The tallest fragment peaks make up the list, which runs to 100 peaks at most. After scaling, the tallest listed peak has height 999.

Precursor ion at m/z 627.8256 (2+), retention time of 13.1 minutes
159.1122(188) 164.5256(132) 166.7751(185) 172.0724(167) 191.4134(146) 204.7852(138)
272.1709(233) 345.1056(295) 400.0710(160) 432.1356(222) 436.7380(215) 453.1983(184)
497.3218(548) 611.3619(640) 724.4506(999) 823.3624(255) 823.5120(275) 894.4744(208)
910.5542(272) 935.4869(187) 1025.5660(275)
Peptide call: NDDSVINPKPR - confident
Molecular formula: C52H87N17O19
Monoisotopic mass: 1253.6364 Da
Mass error: +0.2 ppm
Share of listed intensity explained: 63%
Bond coverage: 7 of 10
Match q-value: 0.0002
Precursor neutral mass: 1253.637 Da
Stretches of unproven order: N1-D2, P8-K9, P10-R11
Labelled peaks: y6 724.4506, y5 611.3619, y4 497.3218, b3 345.1056, y7 823.5120, y9 1025.5660, y8 910.5542, y2 272.1709, b4 432.1356

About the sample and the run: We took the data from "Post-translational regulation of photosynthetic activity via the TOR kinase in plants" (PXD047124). The sample under study is from Nicotiana benthamiana. The peptides result from digestion with trypsin. Fragmentation was carried out by HCD, with Q Exactive as the instrument.